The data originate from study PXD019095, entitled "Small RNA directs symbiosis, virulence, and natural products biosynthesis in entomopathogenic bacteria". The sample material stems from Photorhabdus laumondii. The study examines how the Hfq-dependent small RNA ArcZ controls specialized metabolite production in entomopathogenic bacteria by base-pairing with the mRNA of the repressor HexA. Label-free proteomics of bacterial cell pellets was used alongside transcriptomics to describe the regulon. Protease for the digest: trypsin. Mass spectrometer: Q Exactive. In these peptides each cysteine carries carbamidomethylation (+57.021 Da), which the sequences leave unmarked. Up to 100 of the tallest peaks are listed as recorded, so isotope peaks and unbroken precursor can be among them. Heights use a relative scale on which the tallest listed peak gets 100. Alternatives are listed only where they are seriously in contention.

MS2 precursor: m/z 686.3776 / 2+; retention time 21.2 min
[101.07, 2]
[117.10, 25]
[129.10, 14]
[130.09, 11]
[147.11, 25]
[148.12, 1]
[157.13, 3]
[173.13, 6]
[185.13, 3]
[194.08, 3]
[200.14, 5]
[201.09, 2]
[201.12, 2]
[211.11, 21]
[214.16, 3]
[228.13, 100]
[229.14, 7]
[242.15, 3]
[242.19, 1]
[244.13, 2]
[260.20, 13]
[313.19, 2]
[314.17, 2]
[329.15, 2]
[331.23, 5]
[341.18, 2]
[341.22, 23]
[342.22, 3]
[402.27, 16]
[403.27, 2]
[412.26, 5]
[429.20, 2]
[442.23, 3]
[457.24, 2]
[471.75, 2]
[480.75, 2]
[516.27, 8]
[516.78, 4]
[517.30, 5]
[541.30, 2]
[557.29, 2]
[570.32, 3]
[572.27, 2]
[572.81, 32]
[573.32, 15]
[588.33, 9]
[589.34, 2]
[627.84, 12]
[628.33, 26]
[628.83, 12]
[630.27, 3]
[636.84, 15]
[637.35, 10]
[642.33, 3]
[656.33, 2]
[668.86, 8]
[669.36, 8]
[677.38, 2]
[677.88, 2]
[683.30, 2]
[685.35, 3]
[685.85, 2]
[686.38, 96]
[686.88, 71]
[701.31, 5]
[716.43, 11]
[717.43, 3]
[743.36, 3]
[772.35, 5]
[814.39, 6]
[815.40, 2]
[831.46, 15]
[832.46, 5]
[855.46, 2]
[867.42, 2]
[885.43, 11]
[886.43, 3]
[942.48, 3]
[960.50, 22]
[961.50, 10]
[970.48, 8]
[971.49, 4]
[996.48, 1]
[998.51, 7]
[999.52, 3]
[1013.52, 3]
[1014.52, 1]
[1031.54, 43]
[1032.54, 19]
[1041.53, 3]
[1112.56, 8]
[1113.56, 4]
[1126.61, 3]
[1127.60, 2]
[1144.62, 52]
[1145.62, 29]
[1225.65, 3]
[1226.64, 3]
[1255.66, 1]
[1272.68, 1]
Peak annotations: 147.11 y1 | 260.20 y2 | 331.23 y3 | 402.27 y4 | 517.30 y5 | 588.33 y6 | 716.43 y7 | 831.46 y8 | 960.50 y9 | 480.75 y9++ | 1031.54 y10 | 516.27 y10++ | 1144.62 y11 | 572.81 y11++ | 1272.68 y12 | 636.84 y12++ | 228.13 b2 | 341.22 b3 | 412.26 b4 | 541.30 b5 | 656.33 b6 | 855.46 b8 | 970.48 b9 | 1041.53 b10 | 1112.56 b11 | 1225.65 b12 | 129.10 y1-H2O | 130.09 y1-NH3 | 242.19 y2-H2O | 570.32 y6-H2O | 942.48 y9-H2O | 471.75 y9-H2O++ | 1013.52 y10-H2O | 1126.61 y11-H2O | 1255.66 y12-NH3 | 627.84 y12-H2O++ | 628.33 y12-NH3++ | 211.11 b2-NH3 | 200.14 a2 | 677.38 parent-H2O++ | 686.38 parent++ | 157.13 int(LA-CO) | 185.13 int(LA) | 201.09 int(AE) | 214.16 int(QL-CO) | 242.15 int(QL) | 244.13 int(DK) | 313.19 int(QLA) | 314.17 int(LAE) | 329.15 int(ADAA) | 429.20 int(LAED) | 442.23 int(QLAE) | 101.07 immonium Q | 148.12 y1 13C | 229.14 b2 13C | 342.22 b3 13C | 403.27 y4 13C | 516.78 y10++ 13C | 573.32 y11++ 13C | 589.34 y6 13C | 628.83 y12-NH3++ 13C | 637.35 y12++ 13C | 677.88 parent-H2O++ 13C | 686.88 parent++ 13C | 717.43 y7 13C | 832.46 y8 13C | 961.50 y9 13C | 971.49 b9 13C | 1014.52 y10-H2O 13C | 1032.54 y10 13C | 1113.56 b11 13C | 1127.60 y11-H2O 13C | 1145.62 y11 13C | 1226.64 b12 13C
Potential peptides:
- VQLAEDKADAALK	high, 99%
Modifications: none
Calculated monoisotopic mass: 1370.7405 Da
Error: +0.1 ppm
Backbone bonds with an ion: 12 of 12
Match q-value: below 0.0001
Species: Photorhabdus laumondii
Precursor neutral mass: 1370.741 Da
Residues the ladder does not order: none